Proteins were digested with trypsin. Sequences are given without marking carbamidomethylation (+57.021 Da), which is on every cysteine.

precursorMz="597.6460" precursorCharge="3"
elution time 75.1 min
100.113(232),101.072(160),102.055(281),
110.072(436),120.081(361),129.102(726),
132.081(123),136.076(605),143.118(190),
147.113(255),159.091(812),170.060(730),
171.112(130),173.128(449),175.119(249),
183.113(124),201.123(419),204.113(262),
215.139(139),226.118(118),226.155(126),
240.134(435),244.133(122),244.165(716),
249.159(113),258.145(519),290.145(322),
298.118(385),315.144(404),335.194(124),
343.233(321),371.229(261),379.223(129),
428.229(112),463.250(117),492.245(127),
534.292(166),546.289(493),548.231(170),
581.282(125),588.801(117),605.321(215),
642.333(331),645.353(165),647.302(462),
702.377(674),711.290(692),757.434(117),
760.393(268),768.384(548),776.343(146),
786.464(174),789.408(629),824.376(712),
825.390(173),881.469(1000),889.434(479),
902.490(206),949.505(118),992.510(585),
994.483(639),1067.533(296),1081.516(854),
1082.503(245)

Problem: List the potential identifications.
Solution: M[Oxidation]KEEIIELSGVSSQPK (very strong)

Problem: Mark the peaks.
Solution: 129.102 is y1-H2O+; 244.165 is y2+; 702.377 is y7+; 789.408 is y8+; 546.289 is y5+; 889.434 is b7+; 647.302 is b5+; 102.055 is imm(E); 760.393 is b6+; 147.113 is y1+; 902.490 is y9+; 645.353 is y6+; 101.072 is imm(Q); 226.155 is y2-H2O+

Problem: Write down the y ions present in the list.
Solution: y1, y2, y5, y6, y7, y8 and y9.

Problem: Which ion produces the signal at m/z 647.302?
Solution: The annotation at m/z 647.302 is b5+, which stands for the first 5 residues (MKEEI), charge 1+.

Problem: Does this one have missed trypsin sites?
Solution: Cleavage was missed after K2, for a total of 1.

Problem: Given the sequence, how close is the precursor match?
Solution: Calc. m/z 597.6450, error +1.7 ppm.